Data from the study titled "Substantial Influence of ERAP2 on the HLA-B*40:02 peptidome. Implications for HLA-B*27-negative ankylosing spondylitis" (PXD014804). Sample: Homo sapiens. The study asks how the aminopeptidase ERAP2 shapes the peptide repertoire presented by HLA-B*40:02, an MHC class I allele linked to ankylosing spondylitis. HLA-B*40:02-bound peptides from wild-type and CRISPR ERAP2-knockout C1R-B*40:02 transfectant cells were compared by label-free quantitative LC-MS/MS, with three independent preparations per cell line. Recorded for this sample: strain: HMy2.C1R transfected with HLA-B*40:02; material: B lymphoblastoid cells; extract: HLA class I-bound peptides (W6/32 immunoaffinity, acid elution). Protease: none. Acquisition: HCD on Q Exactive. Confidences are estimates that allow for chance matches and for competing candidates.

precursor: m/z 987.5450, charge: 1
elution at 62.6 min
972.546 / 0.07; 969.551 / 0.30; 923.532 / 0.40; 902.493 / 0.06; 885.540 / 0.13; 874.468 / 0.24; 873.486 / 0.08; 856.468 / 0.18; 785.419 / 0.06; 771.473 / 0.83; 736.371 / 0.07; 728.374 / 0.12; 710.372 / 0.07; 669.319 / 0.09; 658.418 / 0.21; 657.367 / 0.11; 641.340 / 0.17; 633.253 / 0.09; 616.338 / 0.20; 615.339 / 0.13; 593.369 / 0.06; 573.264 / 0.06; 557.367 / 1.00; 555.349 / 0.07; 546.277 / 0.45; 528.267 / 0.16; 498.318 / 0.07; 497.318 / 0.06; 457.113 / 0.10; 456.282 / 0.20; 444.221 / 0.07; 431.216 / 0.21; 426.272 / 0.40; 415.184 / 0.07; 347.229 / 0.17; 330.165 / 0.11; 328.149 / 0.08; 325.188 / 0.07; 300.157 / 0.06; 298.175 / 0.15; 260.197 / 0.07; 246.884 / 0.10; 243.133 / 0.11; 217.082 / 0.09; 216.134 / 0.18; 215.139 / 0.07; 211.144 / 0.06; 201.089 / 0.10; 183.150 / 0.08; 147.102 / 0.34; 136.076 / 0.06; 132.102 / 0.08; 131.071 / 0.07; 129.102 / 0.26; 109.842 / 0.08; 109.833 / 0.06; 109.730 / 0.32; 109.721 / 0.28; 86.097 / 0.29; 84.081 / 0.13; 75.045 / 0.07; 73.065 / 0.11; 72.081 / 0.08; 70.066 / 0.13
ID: SEARELVAL (confidence 98%)
Precursor error: -2.0 ppm
Matched intensity: 16%
Bonds covered: 5 of 8
From protein: Cytochrome P450 1B1 (CYP1B1, Q16678)
Residues: 172-180
Peaks accounted for: 72.081 = immonium V, 86.097 = immonium L/I, 132.102 = y1, 217.082 = b2, 444.221 = b4, 573.264 = b5, 669.319 = b6-NH3, 771.473 = y7, 785.419 = b7